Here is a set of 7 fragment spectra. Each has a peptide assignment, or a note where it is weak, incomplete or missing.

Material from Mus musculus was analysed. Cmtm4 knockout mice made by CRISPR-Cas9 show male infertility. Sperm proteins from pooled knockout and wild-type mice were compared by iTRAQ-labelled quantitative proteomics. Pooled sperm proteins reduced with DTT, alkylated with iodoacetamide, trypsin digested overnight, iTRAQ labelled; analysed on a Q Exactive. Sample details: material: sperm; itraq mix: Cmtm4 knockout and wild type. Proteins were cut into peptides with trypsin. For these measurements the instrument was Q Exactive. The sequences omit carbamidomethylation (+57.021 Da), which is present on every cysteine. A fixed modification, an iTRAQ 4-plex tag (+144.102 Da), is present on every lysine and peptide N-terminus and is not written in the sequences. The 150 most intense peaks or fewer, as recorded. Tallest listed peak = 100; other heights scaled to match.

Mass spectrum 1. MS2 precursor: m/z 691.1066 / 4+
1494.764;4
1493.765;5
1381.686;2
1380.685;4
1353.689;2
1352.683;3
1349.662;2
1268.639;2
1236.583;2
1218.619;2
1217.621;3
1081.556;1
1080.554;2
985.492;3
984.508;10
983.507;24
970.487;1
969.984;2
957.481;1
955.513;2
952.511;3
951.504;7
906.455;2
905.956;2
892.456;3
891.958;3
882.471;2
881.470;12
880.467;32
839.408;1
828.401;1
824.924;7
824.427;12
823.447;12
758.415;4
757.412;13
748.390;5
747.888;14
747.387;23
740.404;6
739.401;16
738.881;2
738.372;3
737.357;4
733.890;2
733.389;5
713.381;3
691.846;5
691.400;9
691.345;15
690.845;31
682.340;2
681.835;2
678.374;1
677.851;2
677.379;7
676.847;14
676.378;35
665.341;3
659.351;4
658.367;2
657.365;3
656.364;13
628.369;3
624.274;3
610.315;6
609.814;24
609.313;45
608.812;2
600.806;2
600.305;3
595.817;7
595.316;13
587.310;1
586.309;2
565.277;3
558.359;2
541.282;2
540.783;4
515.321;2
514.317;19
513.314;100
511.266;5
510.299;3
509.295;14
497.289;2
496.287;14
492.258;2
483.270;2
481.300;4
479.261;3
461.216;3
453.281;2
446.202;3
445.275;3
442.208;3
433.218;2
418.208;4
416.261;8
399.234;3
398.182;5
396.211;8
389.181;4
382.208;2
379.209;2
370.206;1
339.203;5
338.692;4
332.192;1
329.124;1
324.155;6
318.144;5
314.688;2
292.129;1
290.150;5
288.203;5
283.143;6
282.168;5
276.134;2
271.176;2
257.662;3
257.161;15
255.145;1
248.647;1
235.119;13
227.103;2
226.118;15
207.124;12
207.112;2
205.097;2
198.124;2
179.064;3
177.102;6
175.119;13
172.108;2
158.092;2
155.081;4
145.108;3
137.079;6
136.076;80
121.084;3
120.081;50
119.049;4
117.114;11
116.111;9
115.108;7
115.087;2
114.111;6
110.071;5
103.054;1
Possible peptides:
* HNLFTPEPHYIPGYAGFYPQLR, secure, 99%
Elemental formula: C130[13C]3H185N32[15N]O32 | Error: +1.4 ppm
Matched peaks: 110.071 = immonium H; 114.111 = reporter; 115.108 = reporter; 116.111 = reporter; 117.114 = reporter; 120.081 = immonium F; 121.084 = immonium F M+1; 136.076 = immonium Y; 137.079 = immonium Y M+1; 145.108 = whole tag; 155.081 = internal-PG; 158.092 = y1-NH3; 175.119 = y1; 177.102 = internal-GF-CO; 198.124 = internal-PQ-CO; 205.097 = internal-GF; 207.124 = internal-PH-CO; 226.118 = internal-PQ; 227.103 = internal-PE; 235.119 = internal-PH; 248.647 = y4-NH3²⁺; 257.161 = y4²⁺; 257.662 = y4²⁺ M+1; 271.176 = y2-NH3; 276.134 = internal-AGF; 282.168 = b1; 288.203 = y2; 292.129 = internal-GYA; 318.144 = internal-PGY; 324.155 = internal-PEP; 338.692 = y5²⁺; 339.203 = internal-PQL; 370.206 = b5-H2O²⁺; 379.209 = b5²⁺; 389.181 = internal-YPQ; 396.211 = b2; 398.182 = internal-PHY; 399.234 = y3-NH3; 416.261 = y3; 446.202 = internal-PGYAG; 461.216 = internal-PEPH; 481.300 = a3; 492.258 = b7²⁺; 496.287 = y4-NH3; 497.289 = y4-NH3 M+1; 509.295 = b3; 510.299 = b3 M+1; 511.266 = internal-PHYI; 513.314 = y4; 514.317 = y4 M+1; 515.321 = y4 M+2; 540.783 = b8²⁺; 541.282 = b8²⁺ M+1; 600.305 = b9-H2O²⁺; 600.806 = b9-H2O²⁺ M+1; 609.313 = b9²⁺; 609.814 = b9²⁺ M+1; 610.315 = b9²⁺ M+2; 624.274 = internal-PEPHY; 628.369 = a4; 656.364 = b4; 657.365 = b4 M+1; 658.367 = b4 M+2; 659.351 = y5-NH3; 665.341 = internal-PHYIPG; 676.378 = y5; 677.379 = y5 M+1; 681.835 = b10-H2O²⁺; 682.340 = b10-H2O²⁺ M+1; 737.357 = internal-PEPHYI; 739.401 = b5-H2O; 740.404 = b5-H2O M+1; 747.387 = b11²⁺; 747.888 = b11²⁺ M+1; 748.390 = b11²⁺ M+2; 757.412 = b5; 758.415 = b5 M+1; 823.447 = y6; 824.427 = b13²⁺; 824.924 = b13²⁺ M+1; 880.467 = y7; 881.470 = y7 M+1; 882.471 = y7 M+2; 905.956 = b14²⁺; 906.455 = b14²⁺ M+1; 951.504 = y8; 952.511 = y8 M+1; 955.513 = a7; 969.984 = b16²⁺; 970.487 = b16²⁺ M+1; 983.507 = b7; 984.508 = b7 M+1; 1080.554 = b8; 1081.556 = b8 M+1; 1217.621 = b9; 1218.619 = b9 M+1; 1268.639 = y11; 1352.683 = a10; 1353.689 = a10 M+1; 1380.685 = b10; 1381.686 = b10 M+1; 1493.765 = b11; 1494.764 = b11 M+1

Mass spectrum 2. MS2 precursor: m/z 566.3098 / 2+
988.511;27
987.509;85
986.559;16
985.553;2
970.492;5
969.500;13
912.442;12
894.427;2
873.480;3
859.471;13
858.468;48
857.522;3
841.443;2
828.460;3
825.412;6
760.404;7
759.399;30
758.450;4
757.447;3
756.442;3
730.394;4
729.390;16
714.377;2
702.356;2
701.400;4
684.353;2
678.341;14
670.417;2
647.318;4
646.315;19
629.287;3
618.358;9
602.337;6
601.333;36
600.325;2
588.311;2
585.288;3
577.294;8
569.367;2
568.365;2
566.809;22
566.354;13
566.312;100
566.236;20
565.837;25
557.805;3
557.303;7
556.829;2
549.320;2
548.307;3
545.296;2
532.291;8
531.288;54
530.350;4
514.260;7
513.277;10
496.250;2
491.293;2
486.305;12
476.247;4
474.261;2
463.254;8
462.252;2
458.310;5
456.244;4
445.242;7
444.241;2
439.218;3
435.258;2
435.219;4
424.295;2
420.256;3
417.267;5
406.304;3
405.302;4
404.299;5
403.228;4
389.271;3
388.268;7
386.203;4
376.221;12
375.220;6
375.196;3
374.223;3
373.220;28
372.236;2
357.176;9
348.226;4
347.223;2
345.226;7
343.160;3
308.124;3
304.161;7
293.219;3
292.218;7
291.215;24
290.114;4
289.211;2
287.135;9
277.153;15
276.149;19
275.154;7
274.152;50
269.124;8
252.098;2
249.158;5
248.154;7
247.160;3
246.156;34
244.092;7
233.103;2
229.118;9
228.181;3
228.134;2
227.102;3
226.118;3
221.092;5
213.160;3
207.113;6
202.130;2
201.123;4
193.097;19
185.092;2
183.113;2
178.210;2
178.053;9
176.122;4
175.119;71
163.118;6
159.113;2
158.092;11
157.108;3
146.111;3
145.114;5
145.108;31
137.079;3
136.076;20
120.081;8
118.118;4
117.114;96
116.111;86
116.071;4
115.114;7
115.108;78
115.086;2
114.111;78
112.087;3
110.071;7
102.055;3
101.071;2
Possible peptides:
* EVLDQVER, secure, 99%
Elemental formula: C45[13C]3H82N13[15N]O17 | Error: -0.3 ppm
Matched peaks: 101.071 = immonium Q; 102.055 = immonium E; 112.087 = immonium R-NH3; 114.111 = reporter; 115.108 = reporter; 115.114 = reporter; 116.111 = reporter; 117.114 = reporter; 118.118 = reporter M+1; 145.108 = whole tag; 146.111 = whole tag M+1; 157.108 = y1-H2O; 158.092 = y1-NH3; 175.119 = y1; 176.122 = y1 M+1; 201.123 = internal-LD-CO; 213.160 = internal-VL; 228.134 = internal-QV; 229.118 = internal-LD; 244.092 = internal-DQ; 246.156 = a1; 247.160 = a1 M+1; 274.152 = b1; 275.154 = b1 M+1; 287.135 = y2-NH3; 304.161 = y2; 343.160 = internal-DQV; 345.226 = a2; 357.176 = internal-LDQ; 373.220 = b2; 374.223 = b2 M+1; 386.203 = y3-NH3; 403.228 = y3; 456.244 = internal-VLDQ; 458.310 = a3; 486.305 = b3; 513.277 = y4-H2O; 514.260 = y4-NH3; 531.288 = y4; 532.291 = y4 M+1; 557.303 = parent-H2O²⁺; 557.805 = parent-H2O²⁺ M+1; 566.312 = parent²⁺; 566.809 = parent²⁺ M+1; 601.333 = b4; 602.337 = b4 M+1; 629.287 = y5-NH3; 646.315 = y5; 647.318 = y5 M+1; 701.400 = a5; 729.390 = b5; 730.394 = b5 M+1; 759.399 = y6; 760.404 = y6 M+1; 828.460 = b6; 841.443 = y7-NH3; 858.468 = y7; 859.471 = y7 M+1

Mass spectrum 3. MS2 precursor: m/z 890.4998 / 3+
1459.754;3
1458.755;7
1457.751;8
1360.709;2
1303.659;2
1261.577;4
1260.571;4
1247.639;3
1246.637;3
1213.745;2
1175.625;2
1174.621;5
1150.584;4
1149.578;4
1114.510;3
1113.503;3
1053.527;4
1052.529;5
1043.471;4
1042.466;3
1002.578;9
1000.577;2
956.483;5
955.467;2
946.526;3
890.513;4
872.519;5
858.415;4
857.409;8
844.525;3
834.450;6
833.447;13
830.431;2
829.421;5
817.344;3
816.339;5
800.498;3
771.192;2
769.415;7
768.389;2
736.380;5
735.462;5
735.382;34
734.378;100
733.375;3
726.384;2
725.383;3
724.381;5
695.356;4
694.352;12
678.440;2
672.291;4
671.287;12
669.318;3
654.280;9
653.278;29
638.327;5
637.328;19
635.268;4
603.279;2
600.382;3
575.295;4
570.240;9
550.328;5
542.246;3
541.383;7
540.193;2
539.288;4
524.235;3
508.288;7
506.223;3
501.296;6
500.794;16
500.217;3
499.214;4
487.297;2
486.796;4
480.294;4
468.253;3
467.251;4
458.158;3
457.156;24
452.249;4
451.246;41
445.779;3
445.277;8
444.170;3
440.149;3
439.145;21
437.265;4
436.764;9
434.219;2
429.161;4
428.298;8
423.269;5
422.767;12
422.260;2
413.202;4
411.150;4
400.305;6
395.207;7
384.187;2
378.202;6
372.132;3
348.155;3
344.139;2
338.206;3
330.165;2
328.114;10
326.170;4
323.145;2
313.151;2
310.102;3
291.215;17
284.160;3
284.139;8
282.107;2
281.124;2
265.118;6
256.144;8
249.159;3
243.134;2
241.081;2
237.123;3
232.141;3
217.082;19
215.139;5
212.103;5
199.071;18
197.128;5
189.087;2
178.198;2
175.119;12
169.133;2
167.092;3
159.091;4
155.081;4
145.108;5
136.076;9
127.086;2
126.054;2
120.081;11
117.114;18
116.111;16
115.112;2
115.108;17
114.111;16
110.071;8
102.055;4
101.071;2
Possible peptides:
* IGLIHGHQVIPWGDMASLALLQR, secure, 99%
Elemental formula: C119[13C]3H197N34[15N]O30S | Error: +0.7 ppm
Matched peaks: 101.071 = immonium Q; 110.071 = immonium H; 114.111 = reporter; 115.108 = reporter; 115.112 = reporter; 116.111 = reporter; 117.114 = reporter; 145.108 = whole tag; 159.091 = immonium W; 175.119 = y1; 400.305 = a3; 428.298 = b3; 436.764 = b7²⁺; 437.265 = b7²⁺ M+1; 500.794 = b8²⁺; 501.296 = b8²⁺ M+1; 541.383 = b4; 550.328 = b9²⁺; 600.382 = y5; 678.440 = b5; 735.462 = b6; 800.498 = y7; 844.525 = a7; 872.519 = b7; 1000.577 = b8; 1002.578 = y9; 1174.621 = y11; 1175.625 = y11 M+1; 1360.709 = y12; 1457.751 = y13; 1458.755 = y13 M+1; 1459.754 = y13 M+2

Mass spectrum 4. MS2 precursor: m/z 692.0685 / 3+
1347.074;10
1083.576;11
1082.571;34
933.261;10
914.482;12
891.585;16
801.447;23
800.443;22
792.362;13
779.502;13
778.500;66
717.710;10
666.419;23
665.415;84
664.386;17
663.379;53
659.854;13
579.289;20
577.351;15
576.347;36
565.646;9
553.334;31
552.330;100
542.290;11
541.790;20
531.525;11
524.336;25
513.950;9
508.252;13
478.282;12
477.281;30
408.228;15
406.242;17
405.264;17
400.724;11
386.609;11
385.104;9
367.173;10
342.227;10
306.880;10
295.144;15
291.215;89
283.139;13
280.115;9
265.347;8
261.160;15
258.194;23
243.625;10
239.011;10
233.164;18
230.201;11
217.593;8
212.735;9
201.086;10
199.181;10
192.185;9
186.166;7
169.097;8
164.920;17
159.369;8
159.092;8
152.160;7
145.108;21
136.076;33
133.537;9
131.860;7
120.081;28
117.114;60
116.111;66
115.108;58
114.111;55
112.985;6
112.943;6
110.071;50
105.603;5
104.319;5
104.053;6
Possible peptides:
* LFFILLTPANHSVADK, secure, 99%
Elemental formula: C93[13C]6H156N22[15N]2O24 | Error: -1.4 ppm
Matched peaks: 110.071 = immonium H; 114.111 = reporter; 115.108 = reporter; 116.111 = reporter; 117.114 = reporter; 120.081 = immonium F; 145.108 = whole tag; 169.097 = internal-PA; 230.201 = a1; 233.164 = internal-FI-CO; 258.194 = b1; 261.160 = internal-FI; 283.139 = internal-PAN; 291.215 = y1; 295.144 = internal-FF; 400.724 = y6²⁺; 405.264 = b2; 406.242 = y2; 408.228 = internal-FFI; 477.281 = y3; 478.282 = y3 M+1; 524.336 = a3; 541.790 = y9²⁺; 542.290 = y9²⁺ M+1; 552.330 = b3; 553.334 = b3 M+1; 576.347 = y4; 577.351 = y4 M+1; 663.379 = y5; 664.386 = y5 M+1; 665.415 = b4; 666.419 = b4 M+1; 778.500 = b5; 779.502 = b5 M+1; 800.443 = y6; 801.447 = y6 M+1; 891.585 = b6; 914.482 = y7; 1082.571 = y9; 1083.576 = y9 M+1

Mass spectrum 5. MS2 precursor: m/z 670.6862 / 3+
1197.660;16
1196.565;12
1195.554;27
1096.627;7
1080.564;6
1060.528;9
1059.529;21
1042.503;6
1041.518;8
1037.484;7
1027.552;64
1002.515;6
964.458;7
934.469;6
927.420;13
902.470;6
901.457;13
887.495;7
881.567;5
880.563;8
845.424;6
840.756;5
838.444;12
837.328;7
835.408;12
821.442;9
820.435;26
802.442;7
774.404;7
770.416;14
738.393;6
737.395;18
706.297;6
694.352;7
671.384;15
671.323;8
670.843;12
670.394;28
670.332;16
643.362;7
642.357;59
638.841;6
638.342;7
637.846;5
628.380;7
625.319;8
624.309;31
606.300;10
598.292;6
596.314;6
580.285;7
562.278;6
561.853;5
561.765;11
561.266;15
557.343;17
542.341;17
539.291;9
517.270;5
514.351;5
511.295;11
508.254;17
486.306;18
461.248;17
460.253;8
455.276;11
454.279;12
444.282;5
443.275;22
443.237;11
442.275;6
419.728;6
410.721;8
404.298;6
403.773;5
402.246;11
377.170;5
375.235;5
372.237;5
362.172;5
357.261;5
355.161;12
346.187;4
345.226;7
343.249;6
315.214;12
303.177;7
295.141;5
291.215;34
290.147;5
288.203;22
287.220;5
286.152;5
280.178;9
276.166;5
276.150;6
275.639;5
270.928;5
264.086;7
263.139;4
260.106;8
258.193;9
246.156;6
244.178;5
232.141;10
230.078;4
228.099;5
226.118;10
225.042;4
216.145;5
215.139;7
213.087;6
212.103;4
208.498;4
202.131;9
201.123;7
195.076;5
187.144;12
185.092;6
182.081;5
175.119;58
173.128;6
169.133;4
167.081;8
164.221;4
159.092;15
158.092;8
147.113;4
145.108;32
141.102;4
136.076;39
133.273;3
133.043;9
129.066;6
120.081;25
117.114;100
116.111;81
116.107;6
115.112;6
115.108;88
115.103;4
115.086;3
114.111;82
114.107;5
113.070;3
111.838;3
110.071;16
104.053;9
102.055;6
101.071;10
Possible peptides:
* NTTYITLGTMQPQEIR, secure, 99%
Elemental formula: C84[13C]3H144N23[15N]O28S | Error: -0.3 ppm
Matched peaks: 101.071 = immonium Q; 102.055 = immonium E; 104.053 = immonium M; 114.107 = reporter; 114.111 = reporter; 115.103 = reporter; 115.108 = reporter; 115.112 = reporter; 116.107 = reporter; 116.111 = reporter; 117.114 = reporter; 136.076 = immonium Y; 145.108 = whole tag; 158.092 = y1-NH3; 175.119 = y1; 288.203 = y2; 355.161 = internal-PQE; 443.237 = b3-H2O; 461.248 = b3; 517.270 = y13³⁺; 596.314 = a4; 606.300 = b4-H2O; 624.309 = b4; 642.357 = y5; 643.362 = y5 M+1; 737.395 = b5; 738.393 = b5 M+1; 770.416 = y6; 820.435 = b6-H2O; 821.442 = b6-H2O M+1; 838.444 = b6; 901.457 = y7; 1041.518 = y9-H2O; 1042.503 = y9-NH3; 1059.529 = y9; 1060.528 = y9 M+1

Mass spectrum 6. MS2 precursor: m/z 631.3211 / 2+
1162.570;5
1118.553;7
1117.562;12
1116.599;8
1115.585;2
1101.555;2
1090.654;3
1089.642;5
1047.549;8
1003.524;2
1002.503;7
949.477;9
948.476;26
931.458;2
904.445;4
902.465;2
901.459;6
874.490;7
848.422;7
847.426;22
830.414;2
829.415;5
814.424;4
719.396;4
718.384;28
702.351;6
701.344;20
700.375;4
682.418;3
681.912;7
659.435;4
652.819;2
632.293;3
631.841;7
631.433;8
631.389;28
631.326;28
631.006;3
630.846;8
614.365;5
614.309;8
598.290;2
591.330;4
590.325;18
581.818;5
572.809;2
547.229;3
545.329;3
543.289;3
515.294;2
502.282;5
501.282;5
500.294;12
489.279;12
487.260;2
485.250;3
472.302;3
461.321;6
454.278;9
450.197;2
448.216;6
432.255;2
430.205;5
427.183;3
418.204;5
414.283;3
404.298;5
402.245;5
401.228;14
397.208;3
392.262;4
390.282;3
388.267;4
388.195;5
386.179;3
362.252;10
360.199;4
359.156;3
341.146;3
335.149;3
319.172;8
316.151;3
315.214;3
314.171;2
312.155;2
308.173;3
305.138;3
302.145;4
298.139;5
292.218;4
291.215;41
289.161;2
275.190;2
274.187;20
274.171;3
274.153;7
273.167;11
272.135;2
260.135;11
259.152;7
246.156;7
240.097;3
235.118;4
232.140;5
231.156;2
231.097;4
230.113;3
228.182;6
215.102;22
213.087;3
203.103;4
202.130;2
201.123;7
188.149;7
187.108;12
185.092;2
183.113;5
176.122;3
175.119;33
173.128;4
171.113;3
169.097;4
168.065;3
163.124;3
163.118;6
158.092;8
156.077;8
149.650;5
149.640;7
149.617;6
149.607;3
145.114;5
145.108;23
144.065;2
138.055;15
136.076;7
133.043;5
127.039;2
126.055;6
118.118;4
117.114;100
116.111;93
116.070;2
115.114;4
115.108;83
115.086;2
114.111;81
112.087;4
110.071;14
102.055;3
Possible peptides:
* DTSISCYK, secure, 99%
Elemental formula: C48[13C]6H88N12[15N]2O18S | Error: +1.0 ppm
Matched peaks: 114.111 = reporter; 115.108 = reporter; 115.114 = reporter; 116.111 = reporter; 117.114 = reporter; 118.118 = reporter M+1; 133.043 = immonium C(cam); 136.076 = immonium Y; 145.108 = whole tag; 232.140 = a1; 260.135 = b1; 274.187 = y1-NH3; 275.190 = y1-NH3 M+1; 291.215 = y1; 292.218 = y1 M+1; 430.205 = b3-H2O; 448.216 = b3; 454.278 = y2; 543.289 = b4-H2O; 614.309 = y3; 701.344 = y4; 702.351 = y4 M+1; 814.424 = y5; 901.459 = y6; 902.465 = y6 M+1; 1002.503 = y7

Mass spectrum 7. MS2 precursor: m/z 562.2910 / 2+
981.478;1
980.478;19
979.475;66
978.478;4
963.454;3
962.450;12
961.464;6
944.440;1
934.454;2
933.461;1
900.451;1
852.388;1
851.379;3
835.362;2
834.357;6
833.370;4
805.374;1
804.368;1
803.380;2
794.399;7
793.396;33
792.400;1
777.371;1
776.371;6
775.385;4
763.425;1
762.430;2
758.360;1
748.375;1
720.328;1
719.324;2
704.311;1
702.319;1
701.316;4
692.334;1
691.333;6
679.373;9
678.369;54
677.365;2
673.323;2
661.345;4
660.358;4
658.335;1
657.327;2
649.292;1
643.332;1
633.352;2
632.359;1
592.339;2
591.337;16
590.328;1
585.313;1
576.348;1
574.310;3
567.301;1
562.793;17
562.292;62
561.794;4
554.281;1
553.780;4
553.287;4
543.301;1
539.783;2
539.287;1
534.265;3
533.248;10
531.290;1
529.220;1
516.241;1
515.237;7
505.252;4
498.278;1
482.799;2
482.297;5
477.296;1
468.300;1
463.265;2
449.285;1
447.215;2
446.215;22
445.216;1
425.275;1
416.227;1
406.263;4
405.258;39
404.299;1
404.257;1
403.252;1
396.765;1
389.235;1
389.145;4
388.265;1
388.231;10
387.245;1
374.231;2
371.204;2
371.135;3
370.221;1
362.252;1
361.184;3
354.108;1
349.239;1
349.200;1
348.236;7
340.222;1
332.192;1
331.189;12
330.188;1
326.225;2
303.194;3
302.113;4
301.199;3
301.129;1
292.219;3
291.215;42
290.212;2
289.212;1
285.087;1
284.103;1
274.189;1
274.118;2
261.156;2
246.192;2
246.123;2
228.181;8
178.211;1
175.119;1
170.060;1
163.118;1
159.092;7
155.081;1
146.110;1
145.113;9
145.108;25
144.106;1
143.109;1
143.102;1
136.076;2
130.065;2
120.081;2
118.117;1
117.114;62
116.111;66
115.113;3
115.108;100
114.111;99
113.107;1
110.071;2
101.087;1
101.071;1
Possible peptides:
* WDTAMTVR, uncertain, 60%
Matched peaks: 114.111 = reporter; 115.108 = reporter; 115.113 = reporter; 116.111 = reporter; 117.114 = reporter; 118.117 = reporter M+1; 145.108 = whole tag; 146.110 = whole tag M+1; 159.092 = immonium W; 175.119 = y1; 274.189 = y2; 303.194 = a1; 331.189 = b1; 332.192 = b1 M+1; 446.215 = b2; 447.215 = b2 M+1; 553.287 = parent-H2O²⁺; 553.780 = parent-NH3²⁺; 554.281 = parent-NH3²⁺ M+1; 562.292 = parent²⁺; 562.793 = parent²⁺ M+1; 660.358 = y6-H2O; 661.345 = y6-NH3; 678.369 = y6; 679.373 = y6 M+1; 775.385 = y7-H2O; 776.371 = y7-NH3; 777.371 = y7-NH3 M+1; 793.396 = y7; 794.399 = y7 M+1